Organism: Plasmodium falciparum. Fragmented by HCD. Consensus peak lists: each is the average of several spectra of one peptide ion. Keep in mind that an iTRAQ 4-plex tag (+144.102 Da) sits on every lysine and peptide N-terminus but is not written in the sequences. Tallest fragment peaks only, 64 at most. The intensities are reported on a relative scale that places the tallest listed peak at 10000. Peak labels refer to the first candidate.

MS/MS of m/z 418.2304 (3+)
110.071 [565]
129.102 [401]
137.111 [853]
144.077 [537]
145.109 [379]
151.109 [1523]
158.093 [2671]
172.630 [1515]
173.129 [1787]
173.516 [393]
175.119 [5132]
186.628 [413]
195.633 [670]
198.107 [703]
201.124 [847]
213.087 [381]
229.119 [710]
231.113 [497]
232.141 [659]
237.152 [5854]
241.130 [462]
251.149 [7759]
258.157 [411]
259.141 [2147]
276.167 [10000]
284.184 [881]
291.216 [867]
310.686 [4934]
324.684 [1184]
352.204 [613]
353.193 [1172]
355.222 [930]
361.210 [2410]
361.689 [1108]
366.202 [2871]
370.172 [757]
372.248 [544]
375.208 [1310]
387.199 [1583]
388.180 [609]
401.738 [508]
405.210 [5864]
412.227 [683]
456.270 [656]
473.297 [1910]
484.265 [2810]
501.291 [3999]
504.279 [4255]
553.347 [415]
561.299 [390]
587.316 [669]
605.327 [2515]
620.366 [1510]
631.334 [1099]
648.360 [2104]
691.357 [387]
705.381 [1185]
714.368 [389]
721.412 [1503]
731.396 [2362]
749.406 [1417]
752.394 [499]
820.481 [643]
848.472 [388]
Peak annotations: 175.12 -> y1, 276.17 -> y2, 405.21 -> y3, 504.28 -> y4, 605.33 -> y5, 752.39 -> y6, 151.11 -> b1^2, 372.25 -> b2, 186.63 -> b2^2, 501.29 -> b3, 251.15 -> b3^2, 648.36 -> b4, 324.68 -> b4^2, 749.41 -> b5, 375.21 -> b5^2, 848.47 -> b6, 158.09 -> y1-NH3, 258.16 -> y2-H2O, 259.14 -> y2-NH3, 387.20 -> y3-H2O, 388.18 -> y3-NH3, 587.32 -> y5-H2O, 355.22 -> b2-NH3, 484.27 -> b3-NH3, 631.33 -> b4-NH3, 731.40 -> b5-H2O, 366.20 -> b5-H2O^2, 473.30 -> a3, 620.37 -> a4, 721.41 -> a5, 820.48 -> a6, 412.23 -> prec-H2O^3, 173.13 -> internal-TV-CO, 201.12 -> internal-TV, 229.12 -> internal-VE, 145.11 -> whole tag
Match: RAEFTVETR
Posterior probability: 0.99
Mods: only the fixed ones
Explained intensity: 72%
Order not shown by the fragments: none